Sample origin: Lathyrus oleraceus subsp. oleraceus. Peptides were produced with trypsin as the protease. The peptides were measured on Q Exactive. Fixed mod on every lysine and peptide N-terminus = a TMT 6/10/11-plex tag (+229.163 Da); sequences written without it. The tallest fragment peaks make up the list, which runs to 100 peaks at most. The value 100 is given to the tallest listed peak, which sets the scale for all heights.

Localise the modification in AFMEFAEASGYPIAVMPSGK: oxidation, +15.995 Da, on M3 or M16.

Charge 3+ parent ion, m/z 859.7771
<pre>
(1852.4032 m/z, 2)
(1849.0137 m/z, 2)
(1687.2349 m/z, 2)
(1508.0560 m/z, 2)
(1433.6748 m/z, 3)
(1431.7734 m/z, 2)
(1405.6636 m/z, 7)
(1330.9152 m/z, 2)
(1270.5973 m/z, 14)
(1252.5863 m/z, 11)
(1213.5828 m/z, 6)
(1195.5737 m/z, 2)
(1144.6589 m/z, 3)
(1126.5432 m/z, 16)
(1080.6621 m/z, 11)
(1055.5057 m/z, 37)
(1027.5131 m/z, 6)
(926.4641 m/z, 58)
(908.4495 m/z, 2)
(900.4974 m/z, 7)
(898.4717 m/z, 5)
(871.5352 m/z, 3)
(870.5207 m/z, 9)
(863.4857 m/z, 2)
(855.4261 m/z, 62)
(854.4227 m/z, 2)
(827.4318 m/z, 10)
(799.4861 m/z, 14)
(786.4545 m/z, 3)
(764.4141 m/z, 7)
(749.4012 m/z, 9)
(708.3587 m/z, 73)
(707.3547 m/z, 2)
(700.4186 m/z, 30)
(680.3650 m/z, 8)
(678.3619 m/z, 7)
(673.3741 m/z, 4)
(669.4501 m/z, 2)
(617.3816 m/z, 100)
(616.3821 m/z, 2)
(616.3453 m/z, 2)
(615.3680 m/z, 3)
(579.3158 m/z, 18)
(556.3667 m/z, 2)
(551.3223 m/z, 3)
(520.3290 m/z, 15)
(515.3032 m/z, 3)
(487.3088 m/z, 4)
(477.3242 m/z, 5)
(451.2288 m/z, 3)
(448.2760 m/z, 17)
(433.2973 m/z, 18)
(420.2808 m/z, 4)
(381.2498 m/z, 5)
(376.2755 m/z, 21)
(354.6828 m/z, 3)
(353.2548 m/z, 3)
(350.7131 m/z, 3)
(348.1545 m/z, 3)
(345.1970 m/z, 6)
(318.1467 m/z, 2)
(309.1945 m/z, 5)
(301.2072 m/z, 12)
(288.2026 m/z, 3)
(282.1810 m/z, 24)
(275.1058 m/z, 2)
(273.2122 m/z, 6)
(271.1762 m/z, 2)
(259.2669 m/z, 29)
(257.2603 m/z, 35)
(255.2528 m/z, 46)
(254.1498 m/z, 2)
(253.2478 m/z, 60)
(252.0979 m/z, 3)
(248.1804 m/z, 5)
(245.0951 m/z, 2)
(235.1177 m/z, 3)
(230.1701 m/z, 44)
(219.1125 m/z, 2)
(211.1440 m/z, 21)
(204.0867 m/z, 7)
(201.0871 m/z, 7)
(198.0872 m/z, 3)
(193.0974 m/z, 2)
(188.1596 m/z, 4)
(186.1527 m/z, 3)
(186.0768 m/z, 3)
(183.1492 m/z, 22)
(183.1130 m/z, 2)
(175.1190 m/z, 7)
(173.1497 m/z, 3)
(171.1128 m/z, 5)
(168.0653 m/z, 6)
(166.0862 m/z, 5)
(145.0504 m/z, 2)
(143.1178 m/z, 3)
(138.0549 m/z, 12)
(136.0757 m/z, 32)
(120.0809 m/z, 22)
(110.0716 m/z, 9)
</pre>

With the modification on M16 there is a fit to b4 at 708.3587, b5 at 855.4261 and b6 at 926.4641; with it on M3 there is not. The modification is placed on M16, which gives AFMEFAEASGYPIAVM[Oxidation]PSGK.

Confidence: very high, 99%
Fragment matches: 120.0809 immonium F, 136.0757 immonium Y, 143.1178 AV-28 internal, 171.1128 AV internal, 183.1492 PI-28 internal, 201.0871 AE internal, 211.1440 PI internal, 219.1125 FA internal, 230.1701 cleaved tag, 245.0951 M[Oxidation]P internal, 273.2122 a1, 282.1810 PIA internal, 301.2072 b1, 309.1945 y4^2, 318.1467 GYP internal, 348.1545 EFA internal, 376.2755 y1, 381.2498 PIAV internal, 420.2808 a2, 433.2973 y2, 448.2760 b2, 515.3032 y8-18^2, 520.3290 y3, 551.3223 a3, 579.3158 b3, 617.3816 y4, 680.3650 a4, 700.4186 y5-64, 708.3587 b4, 764.4141 y5, 799.4861 y6-64, 827.4318 a5, 855.4261 b5, 863.4857 y6, 870.5207 y7-64, 898.4717 a6, 908.4495 b6-18, 926.4641 b6, 1027.5131 a7, 1055.5057 b7, 1080.6621 y9-64, 1126.5432 b8, 1144.6589 y9, 1195.5737 b9-18, 1213.5828 b9, 1252.5863 b10-18, 1270.5973 b10